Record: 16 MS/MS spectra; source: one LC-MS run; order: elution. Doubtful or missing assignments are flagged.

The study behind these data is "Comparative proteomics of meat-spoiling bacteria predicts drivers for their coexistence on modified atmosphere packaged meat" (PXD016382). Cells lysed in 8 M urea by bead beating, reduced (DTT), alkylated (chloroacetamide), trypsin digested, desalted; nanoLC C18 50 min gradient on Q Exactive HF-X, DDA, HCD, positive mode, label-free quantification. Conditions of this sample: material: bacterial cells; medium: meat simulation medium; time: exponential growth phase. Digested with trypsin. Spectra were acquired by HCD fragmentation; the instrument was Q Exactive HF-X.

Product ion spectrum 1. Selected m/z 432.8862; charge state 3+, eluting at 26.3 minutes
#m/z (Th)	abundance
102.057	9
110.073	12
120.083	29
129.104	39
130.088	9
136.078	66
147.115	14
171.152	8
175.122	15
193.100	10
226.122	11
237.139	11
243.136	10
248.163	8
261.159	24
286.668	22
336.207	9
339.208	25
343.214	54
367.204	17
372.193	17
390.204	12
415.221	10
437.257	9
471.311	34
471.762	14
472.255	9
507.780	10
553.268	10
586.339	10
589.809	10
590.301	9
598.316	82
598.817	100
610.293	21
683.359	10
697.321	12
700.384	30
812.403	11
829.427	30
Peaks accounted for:
mz,ion
147.115,y1+
261.159,y2+
390.204,y3+
553.268,y4+
610.293,y5+
697.321,y6+
336.207,b3+
437.257,b4+
129.104,y1-H2O+
130.088,y1-NH3+
372.193,y3-H2O+
171.152,a2+
102.057,E immonium
110.073,H immonium
136.078,Y immonium
Proposed sequence: VVHTYSGYENK
Reliability: confident, 99%
Calculated monoisotopic mass: 1295.6146 Da
Protein match: Transcription termination/antitermination protein NusG (nusG, A0A1D2L4X2)

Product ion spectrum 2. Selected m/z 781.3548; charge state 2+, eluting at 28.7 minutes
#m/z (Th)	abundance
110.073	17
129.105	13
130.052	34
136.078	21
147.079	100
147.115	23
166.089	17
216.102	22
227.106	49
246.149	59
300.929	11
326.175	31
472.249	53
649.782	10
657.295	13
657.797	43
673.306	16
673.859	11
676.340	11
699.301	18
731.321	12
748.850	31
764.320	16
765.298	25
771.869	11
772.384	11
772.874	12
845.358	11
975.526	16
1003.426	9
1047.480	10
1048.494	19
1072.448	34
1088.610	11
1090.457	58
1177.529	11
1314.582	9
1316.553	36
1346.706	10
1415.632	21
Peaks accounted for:
mz,ion
147.079,y1+
246.149,y2+
472.249,y4+
673.306,b6+
845.358,b8+
1003.426,b10+
1090.457,b11+
1316.553,b13+
1415.632,b14+
130.052,y1-NH3+
1072.448,b11-H2O+
649.782,b13-H2O++
227.106,int. PE
326.175,int. PEV
110.073,H immonium
136.078,Y immonium
Proposed sequence: AYATHEGDTGSPEVQ
Reliability: probable, 90%
Calculated monoisotopic mass: 1560.6692 Da
Protein match: Small ribosomal subunit protein uS15 (rpsO, A0A1D2JQP6)

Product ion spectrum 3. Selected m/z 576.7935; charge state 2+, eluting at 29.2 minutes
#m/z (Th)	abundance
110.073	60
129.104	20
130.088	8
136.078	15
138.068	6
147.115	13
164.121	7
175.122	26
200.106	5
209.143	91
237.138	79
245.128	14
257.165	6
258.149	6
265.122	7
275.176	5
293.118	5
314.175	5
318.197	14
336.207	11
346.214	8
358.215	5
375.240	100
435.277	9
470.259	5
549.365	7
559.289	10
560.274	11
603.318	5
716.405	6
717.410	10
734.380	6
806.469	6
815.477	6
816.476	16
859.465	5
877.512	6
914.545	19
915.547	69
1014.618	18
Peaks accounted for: none
Proposed sequence: unassigned

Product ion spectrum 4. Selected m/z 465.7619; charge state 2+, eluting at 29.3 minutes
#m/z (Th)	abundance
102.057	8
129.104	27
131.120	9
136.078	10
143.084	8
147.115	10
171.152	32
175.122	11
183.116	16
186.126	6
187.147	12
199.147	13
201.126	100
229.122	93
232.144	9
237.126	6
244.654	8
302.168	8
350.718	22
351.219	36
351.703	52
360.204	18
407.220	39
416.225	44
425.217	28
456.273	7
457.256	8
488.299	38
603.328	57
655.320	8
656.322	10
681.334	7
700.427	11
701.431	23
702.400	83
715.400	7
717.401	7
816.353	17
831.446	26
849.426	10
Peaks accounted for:
mz,ion
175.122,y1+
232.144,y2+
360.204,y3+
488.299,y4+
244.654,y4++
603.328,y5+
302.168,y5++
702.400,y6+
351.703,y6++
831.446,y7+
416.225,y7++
229.122,b2+
407.220,y7-H2O++
201.126,a2+
102.057,E immonium
Proposed sequence: VEVDKQGR
Reliability: confident, 99%
Calculated monoisotopic mass: 929.4930 Da
Protein match: Dihydrolipoyl dehydrogenase (lpdA, A0A1D2LH46)

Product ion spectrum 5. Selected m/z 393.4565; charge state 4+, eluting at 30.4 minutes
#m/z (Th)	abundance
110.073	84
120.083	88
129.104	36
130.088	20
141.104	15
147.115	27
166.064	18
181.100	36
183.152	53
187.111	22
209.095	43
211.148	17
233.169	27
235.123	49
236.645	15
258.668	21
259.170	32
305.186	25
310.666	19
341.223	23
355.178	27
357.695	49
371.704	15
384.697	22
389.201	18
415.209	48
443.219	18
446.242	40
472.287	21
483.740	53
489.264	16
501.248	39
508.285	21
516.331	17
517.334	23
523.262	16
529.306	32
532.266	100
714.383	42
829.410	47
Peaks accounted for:
mz,ion
147.115,y1+
341.223,y3+
714.383,y6+
357.695,y6++
523.262,y9++
443.219,b12+++
129.104,y1-H2O+
130.088,y1-NH3+
508.285,b5-H2O+
371.704,b7-H2O++
187.111,a2+
389.201,parent-NH3++++
110.073,H immonium
Proposed sequence: DVTPIPHN(-nh3)GC(cam)RPPK
Reliability: possible, 40%

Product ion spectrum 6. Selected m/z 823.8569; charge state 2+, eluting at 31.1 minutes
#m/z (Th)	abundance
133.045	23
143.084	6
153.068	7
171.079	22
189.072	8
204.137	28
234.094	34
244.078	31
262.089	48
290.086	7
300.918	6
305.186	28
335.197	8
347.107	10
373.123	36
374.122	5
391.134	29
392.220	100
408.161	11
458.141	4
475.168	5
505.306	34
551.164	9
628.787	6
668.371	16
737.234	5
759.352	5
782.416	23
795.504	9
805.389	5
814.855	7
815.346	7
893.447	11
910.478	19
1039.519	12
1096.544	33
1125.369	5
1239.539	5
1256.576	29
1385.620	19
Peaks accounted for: none
Proposed sequence: no confident match

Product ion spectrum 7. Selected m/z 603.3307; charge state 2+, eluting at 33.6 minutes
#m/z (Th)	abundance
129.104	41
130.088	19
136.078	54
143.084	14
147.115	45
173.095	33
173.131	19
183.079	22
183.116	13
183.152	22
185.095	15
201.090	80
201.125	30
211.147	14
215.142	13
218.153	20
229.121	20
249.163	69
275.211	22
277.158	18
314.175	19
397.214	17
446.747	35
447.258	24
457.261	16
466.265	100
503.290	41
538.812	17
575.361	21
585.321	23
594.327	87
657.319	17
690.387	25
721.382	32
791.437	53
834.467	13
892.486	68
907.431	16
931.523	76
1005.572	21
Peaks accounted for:
mz,ion
147.115,y1+
218.153,y2+
447.258,y4+
575.361,y5+
690.387,y6+
791.437,y7+
892.486,y8+
446.747,y8++
1005.572,y9+
503.290,y9++
538.812,y10++
201.090,b2+
314.175,b3+
129.104,y1-H2O+
130.088,y1-NH3+
201.125,y2-NH3+
183.079,b2-H2O+
397.214,b4-H2O+
173.095,a2+
594.327,parent-H2O++
215.142,int. LT
Proposed sequence: EALTTDKTQAK
Reliability: confident, 99%
Calculated monoisotopic mass: 1204.6299 Da
Protein match: Butanediol dehydrogenase (bdhA, A0A1D2L4Z9)

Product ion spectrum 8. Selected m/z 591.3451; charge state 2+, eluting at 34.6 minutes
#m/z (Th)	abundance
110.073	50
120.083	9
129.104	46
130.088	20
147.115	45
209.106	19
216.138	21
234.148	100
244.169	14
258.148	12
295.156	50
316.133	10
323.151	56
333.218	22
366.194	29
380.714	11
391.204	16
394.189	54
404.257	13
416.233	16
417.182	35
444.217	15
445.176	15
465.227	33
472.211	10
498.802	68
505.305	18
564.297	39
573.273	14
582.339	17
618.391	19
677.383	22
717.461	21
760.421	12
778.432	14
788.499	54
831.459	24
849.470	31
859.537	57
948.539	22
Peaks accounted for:
mz,ion
147.115,y1+
234.148,y2+
333.218,y3+
404.257,y4+
505.305,y5+
618.391,y6+
717.461,y7+
788.499,y8+
859.537,y9+
498.802,y10++
323.151,b4+
394.189,b5+
465.227,b6+
564.297,b7+
677.383,b8+
778.432,b9+
849.470,b10+
948.539,b11+
129.104,y1-H2O+
130.088,y1-NH3+
216.138,y2-H2O+
760.421,b9-H2O+
380.714,b9-H2O++
831.459,b10-H2O+
416.233,b10-H2O++
295.156,a4+
366.194,a5+
582.339,parent-H2O++
209.106,int. AH
258.148,int. AVS
110.073,H immonium
Proposed sequence: GGAHAAVITAVSK
Reliability: confident, 99%
Calculated monoisotopic mass: 1180.6564 Da

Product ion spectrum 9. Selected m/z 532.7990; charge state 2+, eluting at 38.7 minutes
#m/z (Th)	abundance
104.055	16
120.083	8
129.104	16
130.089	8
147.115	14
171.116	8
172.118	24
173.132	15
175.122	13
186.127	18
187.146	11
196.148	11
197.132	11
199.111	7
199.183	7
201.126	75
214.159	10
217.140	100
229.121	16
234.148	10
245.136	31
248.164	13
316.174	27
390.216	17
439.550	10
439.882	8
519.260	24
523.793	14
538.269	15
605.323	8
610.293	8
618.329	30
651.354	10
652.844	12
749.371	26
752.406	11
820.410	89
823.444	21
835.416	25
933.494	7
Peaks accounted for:
mz,ion
175.122,y1+
538.269,y4+
651.354,y5+
752.406,y6+
823.444,y7+
214.159,a2+
523.793,parent-H2O++
Proposed sequence: QLATIEYAR
Reliability: probable, 90%
Calculated monoisotopic mass: 1063.5662 Da
Protein match: CTP synthase (pyrG, A0A1D2JY35)

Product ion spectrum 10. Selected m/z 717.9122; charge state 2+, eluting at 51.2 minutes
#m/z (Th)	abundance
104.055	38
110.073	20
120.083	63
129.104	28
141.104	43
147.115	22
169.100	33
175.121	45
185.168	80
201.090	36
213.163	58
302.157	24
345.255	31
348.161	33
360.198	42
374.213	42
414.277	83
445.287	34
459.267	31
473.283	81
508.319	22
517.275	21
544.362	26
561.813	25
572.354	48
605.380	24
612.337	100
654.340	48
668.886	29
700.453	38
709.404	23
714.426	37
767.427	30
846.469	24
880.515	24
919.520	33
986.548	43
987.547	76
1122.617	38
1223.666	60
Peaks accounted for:
mz,ion
175.121,y1+
360.198,y3+
459.267,y4+
572.354,y5+
104.055,M immonium
Proposed sequence: TLSKETMAIVNAR selected as M+1
Reliability: possible, 45%

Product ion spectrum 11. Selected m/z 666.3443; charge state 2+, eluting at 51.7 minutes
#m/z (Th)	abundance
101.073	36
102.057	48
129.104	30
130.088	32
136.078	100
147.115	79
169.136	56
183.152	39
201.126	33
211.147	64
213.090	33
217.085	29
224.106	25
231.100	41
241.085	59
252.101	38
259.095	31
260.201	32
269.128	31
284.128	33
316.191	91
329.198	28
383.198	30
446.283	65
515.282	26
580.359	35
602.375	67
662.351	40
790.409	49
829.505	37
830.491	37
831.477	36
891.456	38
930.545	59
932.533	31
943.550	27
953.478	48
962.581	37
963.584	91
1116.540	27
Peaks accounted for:
mz,ion
147.115,y1+
260.201,y2+
446.283,y3+
602.375,y5+
829.505,y8+
943.550,y9+
259.095,b2+
129.104,y1-H2O+
130.088,y1-NH3+
241.085,b2-H2O+
102.057,a1+
231.100,a2+
Proposed sequence: EEENGGIGVWLK selected as M+1
Reliability: confident, 99%
Calculated monoisotopic mass: 1329.6565 Da
Protein match: DUF910 domain-containing protein (yqgQ, A0A1D2KQ53)

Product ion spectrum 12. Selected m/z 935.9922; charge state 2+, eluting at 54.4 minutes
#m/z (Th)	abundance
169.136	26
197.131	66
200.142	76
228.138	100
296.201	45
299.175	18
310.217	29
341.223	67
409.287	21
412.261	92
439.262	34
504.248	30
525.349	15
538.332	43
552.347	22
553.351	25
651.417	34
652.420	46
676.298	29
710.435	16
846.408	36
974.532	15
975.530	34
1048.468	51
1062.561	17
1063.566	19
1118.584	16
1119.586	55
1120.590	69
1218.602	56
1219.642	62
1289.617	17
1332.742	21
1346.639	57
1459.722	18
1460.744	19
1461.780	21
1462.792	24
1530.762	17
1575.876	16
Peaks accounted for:
mz,ion
504.248,y5+
676.298,y7+
846.408,y9+
1048.468,y11+
1289.617,y14+
1346.639,y15+
1459.722,y16+
1530.762,y17+
228.138,b2+
341.223,b3+
412.261,b4+
525.349,b5+
710.435,b8+
200.142,a2+
299.175,int. LGAG
Proposed sequence: NIIALGAGISDGLGN(deam)GDNAK
Reliability: probable, 85%
Calculated monoisotopic mass: 1869.9432 Da
Protein match: Glycerol-3-phosphate dehydrogenase [NAD(P)+] (gpsA, A0A291C1L3)

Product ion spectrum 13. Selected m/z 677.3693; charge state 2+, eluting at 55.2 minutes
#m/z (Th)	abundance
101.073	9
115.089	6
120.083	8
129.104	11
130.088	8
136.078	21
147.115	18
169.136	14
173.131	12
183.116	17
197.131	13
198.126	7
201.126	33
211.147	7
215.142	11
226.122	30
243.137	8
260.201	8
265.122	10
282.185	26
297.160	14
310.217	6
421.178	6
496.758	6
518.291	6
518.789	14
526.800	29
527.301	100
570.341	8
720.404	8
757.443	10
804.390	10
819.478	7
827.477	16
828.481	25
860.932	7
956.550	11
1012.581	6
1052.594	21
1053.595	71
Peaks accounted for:
mz,ion
147.115,y1+
720.404,y6+
819.478,y7+
421.178,b3+
130.088,y1-NH3+
265.122,a2+
136.078,Y immonium
Proposed sequence: YEQLVSMIIEK selected as M+1
Reliability: possible, 60%

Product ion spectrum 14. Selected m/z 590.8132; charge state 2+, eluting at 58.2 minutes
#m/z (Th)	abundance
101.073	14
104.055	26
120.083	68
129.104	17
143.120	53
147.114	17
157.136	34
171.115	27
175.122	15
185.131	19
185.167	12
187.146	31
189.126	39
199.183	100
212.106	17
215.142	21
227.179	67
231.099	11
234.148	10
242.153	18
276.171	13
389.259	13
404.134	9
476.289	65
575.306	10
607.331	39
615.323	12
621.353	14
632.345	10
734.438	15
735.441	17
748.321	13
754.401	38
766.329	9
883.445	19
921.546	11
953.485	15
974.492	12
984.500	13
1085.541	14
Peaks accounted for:
mz,ion
189.126,y2+
227.179,b2+
632.345,b6+
615.323,b6-NH3+
974.492,b9-H2O+
199.183,a2+
104.055,M immonium
120.083,F immonium
Proposed sequence: LLFSNGMQTLG
Reliability: likely, 65%

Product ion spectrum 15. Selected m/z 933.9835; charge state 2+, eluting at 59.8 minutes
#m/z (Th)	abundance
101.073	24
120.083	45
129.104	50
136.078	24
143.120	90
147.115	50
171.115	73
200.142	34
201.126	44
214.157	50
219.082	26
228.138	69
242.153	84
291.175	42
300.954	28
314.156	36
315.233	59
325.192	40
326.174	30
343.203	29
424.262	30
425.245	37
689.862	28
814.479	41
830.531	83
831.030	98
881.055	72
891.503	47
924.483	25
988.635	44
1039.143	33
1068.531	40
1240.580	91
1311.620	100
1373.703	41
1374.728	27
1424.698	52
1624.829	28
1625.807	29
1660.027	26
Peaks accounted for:
mz,ion
1068.531,y8+
1240.580,y10+
1311.620,y11+
1424.698,y12+
1624.829,y14+
242.153,b2+
343.203,b3+
325.192,b3-H2O+
326.174,b3-NH3+
424.262,b4-H2O+
425.245,b4-NH3+
101.073,a1+
214.157,a2+
924.483,parent-H2O++
120.083,F immonium
136.078,Y immonium
Proposed sequence: QLTVLAGDFYSGLYYR selected as M+1
Reliability: probable, 90%
Calculated monoisotopic mass: 1864.9359 Da

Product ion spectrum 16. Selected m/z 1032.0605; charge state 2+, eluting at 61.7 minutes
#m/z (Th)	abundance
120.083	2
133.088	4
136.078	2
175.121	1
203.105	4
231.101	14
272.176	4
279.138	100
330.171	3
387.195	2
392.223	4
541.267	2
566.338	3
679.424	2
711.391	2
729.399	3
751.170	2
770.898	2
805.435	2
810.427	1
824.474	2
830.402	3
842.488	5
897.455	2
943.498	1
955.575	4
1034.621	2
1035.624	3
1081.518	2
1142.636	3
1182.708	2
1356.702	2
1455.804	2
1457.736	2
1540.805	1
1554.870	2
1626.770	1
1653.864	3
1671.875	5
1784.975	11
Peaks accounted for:
mz,ion
279.138,y2+
392.223,y3+
231.101,b2+
330.171,b3+
387.195,b4+
830.402,b8+
943.498,b9+
1356.702,b12+
1457.736,b13+
1671.875,b15+
1784.975,b16+
1540.805,b14-H2O+
770.898,b14-H2O++
1653.864,b15-H2O+
203.105,a2+
136.078,Y immonium
Proposed sequence: TEVGSENILYLHTTLIPY
Reliability: probable, 90%
Calculated monoisotopic mass: 2062.0623 Da
Protein match: CTP synthase (pyrG, A0A1D2JY35)